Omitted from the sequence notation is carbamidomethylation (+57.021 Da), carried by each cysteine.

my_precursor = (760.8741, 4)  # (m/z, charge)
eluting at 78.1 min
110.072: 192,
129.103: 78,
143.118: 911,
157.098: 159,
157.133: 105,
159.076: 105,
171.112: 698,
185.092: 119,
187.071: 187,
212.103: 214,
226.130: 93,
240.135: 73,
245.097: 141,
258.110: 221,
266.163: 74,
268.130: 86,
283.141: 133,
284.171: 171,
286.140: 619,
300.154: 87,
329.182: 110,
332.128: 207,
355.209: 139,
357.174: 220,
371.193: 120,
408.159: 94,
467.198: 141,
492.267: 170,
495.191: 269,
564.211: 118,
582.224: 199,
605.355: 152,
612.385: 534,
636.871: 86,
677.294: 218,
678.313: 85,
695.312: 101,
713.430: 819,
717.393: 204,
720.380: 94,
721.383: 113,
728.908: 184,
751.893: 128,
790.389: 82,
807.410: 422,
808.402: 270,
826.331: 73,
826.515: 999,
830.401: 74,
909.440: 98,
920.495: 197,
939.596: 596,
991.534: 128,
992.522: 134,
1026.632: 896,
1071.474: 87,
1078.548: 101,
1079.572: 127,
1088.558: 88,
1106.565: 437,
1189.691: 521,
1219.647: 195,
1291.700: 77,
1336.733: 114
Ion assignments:
* 284.171 = y2 +HK
* 355.209 = y3 +A
* 492.267 = y4 +H
* 605.355 = y5 +L
* 720.380 = y6 +D
* 807.410 = y7 +S
* 920.495 = y8 +L
* 991.534 = y9 +A
* 1106.565 = y10 +S[Formyl]
* 1219.647 = y11 +L
* 171.112 = b2 +VA
* 286.140 = b3 +D
* 357.174 = b4 +A
* 129.103 = y1-H2O
* 266.163 = y2-H2O
* 790.389 = y7-NH3
* 1088.558 = y10-H2O
* 268.130 = b3-H2O
* 143.118 = a2
* 329.182 = a4
* 258.110 = internal ADA
* 283.141 = internal PNA
* 300.154 = internal DAL
* 371.193 = internal ADAL
* 110.072 = immonium H
Call: VADALTNAVAHVDDM[Oxidation]PNALS[Formyl]ALSDLHAHK (long shot)
Observed mass: 3039.467 Da

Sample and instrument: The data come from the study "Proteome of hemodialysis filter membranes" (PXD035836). Source organism: Homo sapiens. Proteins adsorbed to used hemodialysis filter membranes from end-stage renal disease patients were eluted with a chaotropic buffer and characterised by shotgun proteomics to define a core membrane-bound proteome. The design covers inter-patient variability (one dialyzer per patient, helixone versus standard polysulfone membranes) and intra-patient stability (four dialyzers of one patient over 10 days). Recorded for this sample: material: hemodialysis membrane eluate; clinical group: end stage renal disease; treatment: hemodialysis; extract: chaotropic buffer elution; time: day 9; method: Orbitrap Exploris 480 with FAIMS. enzyme=trypsin. Fragmentation was carried out by HCD.